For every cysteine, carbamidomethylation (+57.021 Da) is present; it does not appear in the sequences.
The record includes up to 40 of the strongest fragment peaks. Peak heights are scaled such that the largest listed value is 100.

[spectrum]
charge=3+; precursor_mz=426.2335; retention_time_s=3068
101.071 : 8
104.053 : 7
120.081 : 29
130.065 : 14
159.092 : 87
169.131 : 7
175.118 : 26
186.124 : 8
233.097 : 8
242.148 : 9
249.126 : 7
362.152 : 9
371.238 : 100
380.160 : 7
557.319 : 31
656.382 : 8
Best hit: FTMLQVWPVR, 99%
Modifications: none | Chemical formula: C61H93N15O13S | Calculated mass: 1275.6798 Da | Mass error: -0.9 ppm | Share of listed intensity explained: 94% | Bond coverage: 6 of 9 | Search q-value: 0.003 | Residues whose order the peaks leave open: F1-T2, L4-Q5, P8-V9
Peak labels:
imm. Q 101.071
imm. M 104.053
imm. F 120.081
imm. W 159.092
y_1 175.118
y_3²⁺ 186.124
int TM 233.097
int LQ 242.148
b_2 249.126
b_3-H2O 362.152
y_3 371.238
b_3 380.160
y_4 557.319
y_5 656.382

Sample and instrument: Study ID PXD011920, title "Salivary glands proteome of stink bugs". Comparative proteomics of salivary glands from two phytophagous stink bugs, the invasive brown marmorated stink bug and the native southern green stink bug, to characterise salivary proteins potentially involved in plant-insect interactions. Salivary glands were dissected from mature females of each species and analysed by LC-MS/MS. Experimental condition: material: salivary glands (mature females); extract: soluble protein, trypsin digest. Protease for the digest: trypsin. These spectra were measured on Q Exactive Plus.